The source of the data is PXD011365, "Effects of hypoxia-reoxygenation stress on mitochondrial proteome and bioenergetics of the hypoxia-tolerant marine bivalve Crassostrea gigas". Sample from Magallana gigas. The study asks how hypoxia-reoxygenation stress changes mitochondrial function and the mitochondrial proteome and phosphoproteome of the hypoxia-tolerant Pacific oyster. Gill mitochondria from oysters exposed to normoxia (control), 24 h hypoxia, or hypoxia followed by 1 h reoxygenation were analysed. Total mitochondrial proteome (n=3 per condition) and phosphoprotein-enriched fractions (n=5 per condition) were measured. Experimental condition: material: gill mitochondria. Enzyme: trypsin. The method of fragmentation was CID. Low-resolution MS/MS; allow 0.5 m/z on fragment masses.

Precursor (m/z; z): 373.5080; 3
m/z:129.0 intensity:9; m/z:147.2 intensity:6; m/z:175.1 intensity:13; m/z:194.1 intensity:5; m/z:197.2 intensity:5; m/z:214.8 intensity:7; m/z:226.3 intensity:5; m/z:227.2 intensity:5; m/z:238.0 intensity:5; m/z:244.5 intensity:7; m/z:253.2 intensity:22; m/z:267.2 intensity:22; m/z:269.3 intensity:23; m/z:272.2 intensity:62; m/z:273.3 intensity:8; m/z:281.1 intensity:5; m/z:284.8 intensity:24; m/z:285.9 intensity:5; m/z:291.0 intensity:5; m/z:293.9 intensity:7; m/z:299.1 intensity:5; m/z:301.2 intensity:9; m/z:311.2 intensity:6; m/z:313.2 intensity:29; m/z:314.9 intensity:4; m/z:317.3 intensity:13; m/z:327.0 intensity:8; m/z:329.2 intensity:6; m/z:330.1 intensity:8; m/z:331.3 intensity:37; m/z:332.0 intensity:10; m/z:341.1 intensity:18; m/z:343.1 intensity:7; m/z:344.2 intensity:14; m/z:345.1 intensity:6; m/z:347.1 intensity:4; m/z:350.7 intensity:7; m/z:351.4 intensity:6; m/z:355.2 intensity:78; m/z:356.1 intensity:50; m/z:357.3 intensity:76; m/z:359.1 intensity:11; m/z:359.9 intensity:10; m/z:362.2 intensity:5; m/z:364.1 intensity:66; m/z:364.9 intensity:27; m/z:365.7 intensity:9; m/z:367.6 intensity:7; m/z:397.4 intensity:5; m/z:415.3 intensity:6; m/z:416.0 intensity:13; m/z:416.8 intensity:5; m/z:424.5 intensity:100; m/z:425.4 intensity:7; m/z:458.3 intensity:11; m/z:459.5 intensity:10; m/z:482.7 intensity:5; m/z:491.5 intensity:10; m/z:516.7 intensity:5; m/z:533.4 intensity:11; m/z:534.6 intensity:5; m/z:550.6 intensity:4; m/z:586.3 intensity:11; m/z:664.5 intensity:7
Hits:
* HGNSHQGEPR, more likely than not
Neutral mass: 1117.502 Da
Peak annotations:
m/z:129.0 intensity:9 id:?; m/z:147.2 intensity:6 id:?; m/z:175.1 intensity:13 id:y(1); m/z:194.1 intensity:5 id:?; m/z:197.2 intensity:5 id:?; m/z:214.8 intensity:7 id:?; m/z:226.3 intensity:5 id:?; m/z:227.2 intensity:5 id:?; m/z:238.0 intensity:5 id:?; m/z:244.5 intensity:7 id:?; m/z:253.2 intensity:22 id:?; m/z:267.2 intensity:22 id:b(5)^2; m/z:269.3 intensity:23 id:?; m/z:272.2 intensity:62 id:y(2); m/z:273.3 intensity:8 id:?; m/z:281.1 intensity:5 id:?; m/z:284.8 intensity:24 id:y(5)-18^2; m/z:285.9 intensity:5 id:?; m/z:291.0 intensity:5 id:?; m/z:293.9 intensity:7 id:?; m/z:299.1 intensity:5 id:?; m/z:301.2 intensity:9 id:?; m/z:311.2 intensity:6 id:?; m/z:313.2 intensity:29 id:?; m/z:314.9 intensity:4 id:?; m/z:317.3 intensity:13 id:?; m/z:327.0 intensity:8 id:?; m/z:329.2 intensity:6 id:?; m/z:330.1 intensity:8 id:?; m/z:331.3 intensity:37 id:b(6)^2; m/z:332.0 intensity:10 id:?; m/z:341.1 intensity:18 id:?; m/z:343.1 intensity:7 id:?; m/z:344.2 intensity:14 id:?; m/z:345.1 intensity:6 id:?; m/z:347.1 intensity:4 id:?; m/z:350.7 intensity:7 id:?; m/z:351.4 intensity:6 id:?; m/z:355.2 intensity:78 id:?; m/z:356.1 intensity:50 id:?; m/z:357.3 intensity:76 id:?; m/z:359.1 intensity:11 id:?; m/z:359.9 intensity:10 id:?; m/z:362.2 intensity:5 id:y(6)^2; m/z:364.1 intensity:66 id:?; m/z:364.9 intensity:27 id:?; m/z:365.7 intensity:9 id:?; m/z:367.6 intensity:7 id:?; m/z:397.4 intensity:5 id:?; m/z:415.3 intensity:6 id:?; m/z:416.0 intensity:13 id:?; m/z:416.8 intensity:5 id:?; m/z:424.5 intensity:100 id:b(8)^2; m/z:425.4 intensity:7 id:?; m/z:458.3 intensity:11 id:y(4); m/z:459.5 intensity:10 id:?; m/z:482.7 intensity:5 id:?; m/z:491.5 intensity:10 id:y(9)^2; m/z:516.7 intensity:5 id:?; m/z:533.4 intensity:11 id:?; m/z:534.6 intensity:5 id:?; m/z:550.6 intensity:4 id:?; m/z:586.3 intensity:11 id:y(5); m/z:664.5 intensity:7 id:?